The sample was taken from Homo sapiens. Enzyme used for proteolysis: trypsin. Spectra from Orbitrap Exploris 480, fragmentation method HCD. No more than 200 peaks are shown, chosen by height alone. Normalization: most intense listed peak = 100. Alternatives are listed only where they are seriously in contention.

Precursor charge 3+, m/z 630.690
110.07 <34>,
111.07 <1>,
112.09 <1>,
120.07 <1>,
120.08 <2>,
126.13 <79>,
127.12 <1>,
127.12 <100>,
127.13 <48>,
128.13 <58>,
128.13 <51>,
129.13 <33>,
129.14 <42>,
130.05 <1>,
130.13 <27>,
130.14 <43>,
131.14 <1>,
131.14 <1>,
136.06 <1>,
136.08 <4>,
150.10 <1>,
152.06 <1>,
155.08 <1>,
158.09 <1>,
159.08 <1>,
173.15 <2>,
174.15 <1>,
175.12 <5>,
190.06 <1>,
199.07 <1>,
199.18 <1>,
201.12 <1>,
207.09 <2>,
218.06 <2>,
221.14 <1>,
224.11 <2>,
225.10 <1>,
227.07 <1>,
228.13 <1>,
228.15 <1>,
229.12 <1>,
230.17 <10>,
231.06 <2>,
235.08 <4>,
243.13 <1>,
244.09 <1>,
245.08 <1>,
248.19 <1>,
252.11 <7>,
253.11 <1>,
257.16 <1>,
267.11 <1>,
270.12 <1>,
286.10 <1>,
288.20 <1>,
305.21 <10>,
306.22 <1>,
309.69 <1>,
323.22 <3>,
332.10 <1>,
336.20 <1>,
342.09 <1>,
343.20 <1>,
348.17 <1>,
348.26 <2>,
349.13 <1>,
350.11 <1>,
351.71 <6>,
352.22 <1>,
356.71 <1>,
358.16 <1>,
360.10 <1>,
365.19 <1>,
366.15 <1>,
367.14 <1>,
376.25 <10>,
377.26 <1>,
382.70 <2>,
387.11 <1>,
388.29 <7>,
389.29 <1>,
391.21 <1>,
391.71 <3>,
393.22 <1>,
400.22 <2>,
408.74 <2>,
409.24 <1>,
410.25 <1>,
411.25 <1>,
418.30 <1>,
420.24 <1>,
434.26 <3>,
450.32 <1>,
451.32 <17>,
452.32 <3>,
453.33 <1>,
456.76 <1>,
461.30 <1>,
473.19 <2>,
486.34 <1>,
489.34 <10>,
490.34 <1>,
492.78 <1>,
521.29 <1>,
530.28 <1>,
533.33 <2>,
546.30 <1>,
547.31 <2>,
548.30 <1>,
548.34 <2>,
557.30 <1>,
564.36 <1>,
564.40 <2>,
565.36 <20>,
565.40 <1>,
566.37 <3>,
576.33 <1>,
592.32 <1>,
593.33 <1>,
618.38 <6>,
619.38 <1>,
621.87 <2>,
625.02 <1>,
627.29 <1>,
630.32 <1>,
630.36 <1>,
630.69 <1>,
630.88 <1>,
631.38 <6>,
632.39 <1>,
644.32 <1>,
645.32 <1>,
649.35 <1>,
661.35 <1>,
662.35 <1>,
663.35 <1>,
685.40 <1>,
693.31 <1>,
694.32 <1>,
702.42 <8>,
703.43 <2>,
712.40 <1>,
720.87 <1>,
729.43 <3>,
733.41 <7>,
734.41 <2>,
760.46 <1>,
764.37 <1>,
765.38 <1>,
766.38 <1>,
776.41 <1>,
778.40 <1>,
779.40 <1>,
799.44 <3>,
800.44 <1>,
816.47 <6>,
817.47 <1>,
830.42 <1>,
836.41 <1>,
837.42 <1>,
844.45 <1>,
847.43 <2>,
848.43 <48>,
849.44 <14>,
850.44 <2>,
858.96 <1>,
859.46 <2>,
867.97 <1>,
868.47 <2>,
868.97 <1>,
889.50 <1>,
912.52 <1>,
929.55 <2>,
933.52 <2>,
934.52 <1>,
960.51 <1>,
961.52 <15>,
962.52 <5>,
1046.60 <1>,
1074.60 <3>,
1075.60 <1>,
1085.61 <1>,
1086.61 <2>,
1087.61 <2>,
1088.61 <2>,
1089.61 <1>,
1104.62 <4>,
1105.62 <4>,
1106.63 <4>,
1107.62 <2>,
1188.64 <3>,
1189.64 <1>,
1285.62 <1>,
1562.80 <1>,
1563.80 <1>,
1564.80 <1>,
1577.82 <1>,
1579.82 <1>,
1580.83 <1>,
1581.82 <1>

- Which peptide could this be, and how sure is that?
    [+304.2071]-ALEDDIINHNK[+304.2071] (0.99)

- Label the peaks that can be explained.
  reporter ion 127.12, reporter ion 126.13, reporter ion 128.13, reporter ion 128.13, reporter ion 127.13, b5 848.43, reporter ion 130.14, reporter ion 129.14, imm(H) 110.07, reporter ion 129.13, reporter ion 130.13, y2 565.36, y1 451.32, b6 961.52, b5 13C 849.44, b1 376.25, b2 489.34, intact tag 305.21, y3 702.42, int(NH) 252.11, b4 733.41, y3^2+ 351.71, b3 618.38, y4 816.47, b6 13C 962.52, b8 1188.64, y1 13C 452.32, b7 1074.60, y4-NH3 799.44, y2 13C 566.37, y4^2+ 408.74, y2-NH3 548.34, y4-NH3^2+ 400.22, a6 933.52, a1 348.26, int(LEDD) 473.19, b5 13C2 850.44, y3 13C 703.43, y5 929.55, int(NH-CO) 224.11, int(DD) 231.06, b4 13C 734.41, b8 13C 1189.64, y3^2+ 13C 352.22, reporter ion 131.14, y4 13C 817.47, reporter ion 131.14, imm(H) 13C 111.07, b7 13C 1075.60, int(DI-CO) 201.12, b2 13C 490.34, int(LE) 243.13, y5-NH3 912.52, int(EDD-H2O) 342.09, a6 13C 934.52, b3 13C 619.38, int(IN) 228.13, int(EDD) 360.10, int(NHN) 366.15, int(ED-H2O) 227.07, b1 13C 377.26, int(DI) 229.12, y5-NH3^2+ 456.76, int(ED) 245.08, int(LED) 358.16, prec^3+ 630.69, b5-H2O 830.42, y3-NH3^2+ 343.20, int(INH) 365.19, y4^2+ 13C 409.24, a7 1046.60, y3-NH3 685.40, y4-NH3 13C 800.44, int(NH) 13C 253.11, intact tag 13C 306.22, y1 13C2 453.33, prec-NH3^3+ 625.02